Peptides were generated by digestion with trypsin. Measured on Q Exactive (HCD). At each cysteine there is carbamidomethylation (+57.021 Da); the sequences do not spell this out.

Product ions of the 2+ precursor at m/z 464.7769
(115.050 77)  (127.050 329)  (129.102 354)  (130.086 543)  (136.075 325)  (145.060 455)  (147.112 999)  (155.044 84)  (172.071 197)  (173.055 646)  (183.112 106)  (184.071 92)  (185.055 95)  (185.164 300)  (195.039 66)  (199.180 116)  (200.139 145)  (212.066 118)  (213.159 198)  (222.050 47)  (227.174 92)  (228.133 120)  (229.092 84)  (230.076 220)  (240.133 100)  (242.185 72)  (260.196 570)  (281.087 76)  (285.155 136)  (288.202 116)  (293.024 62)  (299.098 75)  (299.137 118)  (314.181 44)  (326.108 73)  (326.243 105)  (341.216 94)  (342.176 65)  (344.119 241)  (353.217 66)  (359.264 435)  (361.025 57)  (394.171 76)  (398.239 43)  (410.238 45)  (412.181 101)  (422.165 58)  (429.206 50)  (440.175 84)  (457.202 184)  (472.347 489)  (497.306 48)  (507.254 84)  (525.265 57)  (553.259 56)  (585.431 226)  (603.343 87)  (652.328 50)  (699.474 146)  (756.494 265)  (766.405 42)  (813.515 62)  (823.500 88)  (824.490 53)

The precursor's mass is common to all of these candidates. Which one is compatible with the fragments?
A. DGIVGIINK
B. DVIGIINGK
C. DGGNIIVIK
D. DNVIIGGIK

DGGNIIVIK, option C. Looking at matched b and y ions, we get 4 for A, 2 for B, 12 for C and 5 for D.

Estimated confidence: 99%
Fragment ions: 147.112 [y1], 173.055 [b2], 260.196 [y2], 130.086 [y1-NH3], 472.347 [y4], 145.060 [a2], 359.264 [y3], 129.102 [y1-H2O], 185.164 [int(IV-CO)], 756.494 [y7], 344.119 [b4], 585.431 [y5], 230.076 [b3], 213.159 [int(IV)], 172.071 [int(GN)], 457.202 [b5], 699.474 [y6], 200.139 [int(NI-CO)], 285.155 [int(GNI)], 228.133 [int(NI)], 212.066 [b3-H2O], 199.180 [int(II-CO)], 326.243 [int(IIV)], 341.216 [int(NII)], 227.174 [int(II)], 155.044 [b2-H2O], 229.092 [int(GGN)], 440.175 [b5-NH3], 115.050 [int(GG)], 326.108 [b4-H2O], 242.185 [y2-H2O], 342.176 [int(GGNI)], 813.515 [y8], 553.259 [b6-NH3], 652.328 [b7-NH3], 429.206 [a5], 398.239 [int(GNII)]